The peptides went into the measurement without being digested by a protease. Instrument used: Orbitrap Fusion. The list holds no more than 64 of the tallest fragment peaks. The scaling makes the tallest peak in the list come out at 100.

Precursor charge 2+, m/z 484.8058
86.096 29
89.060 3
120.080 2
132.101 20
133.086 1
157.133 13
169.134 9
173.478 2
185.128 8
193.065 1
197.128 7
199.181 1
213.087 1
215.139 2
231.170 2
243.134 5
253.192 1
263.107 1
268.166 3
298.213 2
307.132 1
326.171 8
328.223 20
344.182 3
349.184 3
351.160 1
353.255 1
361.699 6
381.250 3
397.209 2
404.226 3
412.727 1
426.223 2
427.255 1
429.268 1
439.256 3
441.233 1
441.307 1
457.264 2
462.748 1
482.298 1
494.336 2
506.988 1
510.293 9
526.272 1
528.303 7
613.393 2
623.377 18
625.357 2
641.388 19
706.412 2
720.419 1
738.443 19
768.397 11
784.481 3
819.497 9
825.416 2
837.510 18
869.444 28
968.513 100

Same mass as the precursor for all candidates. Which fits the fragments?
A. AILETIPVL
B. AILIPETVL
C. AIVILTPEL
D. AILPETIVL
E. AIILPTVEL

Answer: A
How many b and y ions does each candidate match? 12 for A, 7 for B, 4 for C, 8 for D and 5 for E.

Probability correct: 99%
Fragment assignments: Imm-L/I = 86.096, y1 = 132.101, a2 = 157.133, int. PV-CO = 169.134, b2 = 185.128, int. PV = 197.128, int. TI = 215.139, y2 = 231.170, int. LE = 243.134, b3 = 298.213, int. LET-H2O = 326.171, y3 = 328.223, int. LET = 344.182, b4 = 427.255, int. ETIP = 441.233, y4 = 441.307, int. ILET = 457.264, b5-H2O = 510.293, b5 = 528.303, a6 = 613.393, b6-H2O = 623.377, b6 = 641.388, b7 = 738.443, y7 = 784.481, b8-H2O = 819.497, b8 = 837.510